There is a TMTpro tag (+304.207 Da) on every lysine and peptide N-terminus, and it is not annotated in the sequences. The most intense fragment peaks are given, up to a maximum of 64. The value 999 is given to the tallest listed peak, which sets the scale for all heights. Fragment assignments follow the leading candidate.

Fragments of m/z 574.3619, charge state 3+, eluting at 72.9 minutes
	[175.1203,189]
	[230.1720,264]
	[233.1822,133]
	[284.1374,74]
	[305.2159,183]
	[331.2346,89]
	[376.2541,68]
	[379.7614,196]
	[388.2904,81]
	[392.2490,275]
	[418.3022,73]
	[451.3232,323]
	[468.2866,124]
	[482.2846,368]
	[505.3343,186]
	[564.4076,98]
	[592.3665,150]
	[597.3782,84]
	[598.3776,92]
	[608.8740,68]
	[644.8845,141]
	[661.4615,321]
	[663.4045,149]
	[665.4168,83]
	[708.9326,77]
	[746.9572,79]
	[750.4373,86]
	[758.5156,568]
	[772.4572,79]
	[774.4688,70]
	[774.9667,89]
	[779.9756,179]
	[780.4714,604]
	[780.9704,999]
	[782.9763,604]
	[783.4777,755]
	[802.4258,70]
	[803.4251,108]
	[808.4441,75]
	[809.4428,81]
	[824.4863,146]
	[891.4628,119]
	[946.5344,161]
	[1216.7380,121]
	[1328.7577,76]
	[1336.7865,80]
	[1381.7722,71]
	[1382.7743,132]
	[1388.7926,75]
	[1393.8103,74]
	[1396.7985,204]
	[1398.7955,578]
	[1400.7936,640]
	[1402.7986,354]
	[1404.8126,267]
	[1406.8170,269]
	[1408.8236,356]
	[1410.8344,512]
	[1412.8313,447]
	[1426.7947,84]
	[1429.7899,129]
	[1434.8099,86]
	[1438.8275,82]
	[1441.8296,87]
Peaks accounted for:
m/z 305.2159: intact tag
m/z 331.2346: y3^2+
m/z 379.7614: y4^2+
m/z 392.2490: b1
m/z 451.3232: y1
m/z 482.2846: b7^2+
m/z 505.3343: b2
m/z 564.4076: y2
m/z 592.3665: b3
m/z 608.8740: y9^2+
m/z 661.4615: y3
m/z 663.4045: b4
m/z 665.4168: y10^2+
m/z 750.4373: b5
m/z 758.5156: y4
m/z 946.5344: b7-17
m/z 1216.7380: y9
Best candidate: SISASGRPPLK
ID confidence: 0.99
Close rivals: none close
Formula: C64[13C]14H135N17[15N]4O21; Monoisotopic mass: 1720.0492 Da; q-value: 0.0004; Taxon: Mus musculus; Order taken from the database: G6-R7

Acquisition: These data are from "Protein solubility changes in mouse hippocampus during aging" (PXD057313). Species: Mus musculus. The study examines how protein solubility changes in the mouse hippocampus during aging, profiling soluble and insoluble protein fractions. Samples from different ages and fractions were labelled with 18-plex TMT, pooled, and fractionated by basic pH reverse phase chromatography, so each run holds all conditions. Experimental condition: run type: fraction series; material: hippocampus; fraction: 7. Digested with trypsin. The measurements used Orbitrap Exploris 480 as the mass spectrometer and HCD for fragmentation.